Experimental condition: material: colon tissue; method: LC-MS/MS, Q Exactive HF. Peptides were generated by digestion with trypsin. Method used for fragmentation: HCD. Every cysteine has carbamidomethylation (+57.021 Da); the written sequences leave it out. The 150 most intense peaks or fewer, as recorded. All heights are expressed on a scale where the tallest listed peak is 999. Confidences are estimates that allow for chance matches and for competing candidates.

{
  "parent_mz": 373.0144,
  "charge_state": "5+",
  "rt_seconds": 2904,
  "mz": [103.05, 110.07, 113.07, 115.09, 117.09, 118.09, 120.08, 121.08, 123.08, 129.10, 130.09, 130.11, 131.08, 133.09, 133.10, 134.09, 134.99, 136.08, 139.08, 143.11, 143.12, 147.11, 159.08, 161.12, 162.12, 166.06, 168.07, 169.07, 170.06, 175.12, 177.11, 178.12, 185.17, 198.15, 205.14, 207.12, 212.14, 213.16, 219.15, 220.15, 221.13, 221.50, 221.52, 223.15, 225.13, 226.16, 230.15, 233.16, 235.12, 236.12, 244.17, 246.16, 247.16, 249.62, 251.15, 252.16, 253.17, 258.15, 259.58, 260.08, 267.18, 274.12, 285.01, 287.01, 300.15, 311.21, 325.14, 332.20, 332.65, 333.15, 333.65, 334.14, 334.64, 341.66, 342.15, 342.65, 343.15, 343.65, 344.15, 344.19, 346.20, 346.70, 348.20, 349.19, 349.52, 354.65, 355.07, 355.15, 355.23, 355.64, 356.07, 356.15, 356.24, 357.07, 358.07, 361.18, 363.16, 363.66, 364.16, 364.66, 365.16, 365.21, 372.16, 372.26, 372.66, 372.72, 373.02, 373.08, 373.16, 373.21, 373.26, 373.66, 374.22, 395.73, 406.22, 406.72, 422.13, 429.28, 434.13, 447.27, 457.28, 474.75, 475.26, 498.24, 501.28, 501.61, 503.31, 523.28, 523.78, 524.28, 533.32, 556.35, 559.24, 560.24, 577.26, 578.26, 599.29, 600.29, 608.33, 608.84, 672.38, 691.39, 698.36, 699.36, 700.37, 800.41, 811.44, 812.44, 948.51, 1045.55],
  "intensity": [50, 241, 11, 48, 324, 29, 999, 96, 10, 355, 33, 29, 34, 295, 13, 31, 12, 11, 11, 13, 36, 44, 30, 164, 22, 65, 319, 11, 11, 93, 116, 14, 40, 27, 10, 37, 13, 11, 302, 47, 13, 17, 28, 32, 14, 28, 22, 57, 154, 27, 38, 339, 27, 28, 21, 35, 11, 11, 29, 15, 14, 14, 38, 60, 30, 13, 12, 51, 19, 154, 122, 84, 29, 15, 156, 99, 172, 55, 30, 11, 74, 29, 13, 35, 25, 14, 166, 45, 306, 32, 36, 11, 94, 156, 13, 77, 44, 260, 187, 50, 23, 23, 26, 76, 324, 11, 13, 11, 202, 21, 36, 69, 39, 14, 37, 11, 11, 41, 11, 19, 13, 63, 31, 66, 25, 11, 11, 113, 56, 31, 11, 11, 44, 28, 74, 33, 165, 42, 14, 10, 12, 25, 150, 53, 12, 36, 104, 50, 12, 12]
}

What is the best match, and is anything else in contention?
{"IFVGTKGIPHLVTHDAR": "99%"}

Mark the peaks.
175.12 y1, 246.16 y2, 361.18 y3, 498.24 y4, 249.62 y4^2+, 599.29 y5, 300.15 y5^2+, 698.36 y6, 811.44 y7, 406.22 y7^2+, 948.51 y8, 474.75 y8^2+, 1045.55 y9, 523.28 y9^2+, 349.19 y9^3+, 608.33 y11^2+, 672.38 y12^2+, 501.28 y14^3+, 457.28 b9^2+, 233.16 a2, 344.19 int. GTKG, 348.20 int. IPH, 447.27 int. PHLV, 110.07 Imm-H, 120.08 Imm-F, 121.08 Imm-F M+1, 247.16 y2 M+1, 349.52 y9^3+ M+1, 406.72 y7^2+ M+1, 475.26 y8^2+ M+1, 501.61 y14^3+ M+1, 523.78 y9^2+ M+1, 524.28 y9^2+ M+2, 600.29 y5 M+1, 608.84 y11^2+ M+1, 699.36 y6 M+1, 700.37 y6 M+2, 812.44 y7 M+1

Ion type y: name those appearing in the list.
y1, y2, y3, y4, y5, y6, y7, y8, y9, y11, y12 and y14.

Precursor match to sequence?
Against the calculated m/z of 373.0147, the error is -0.7 ppm.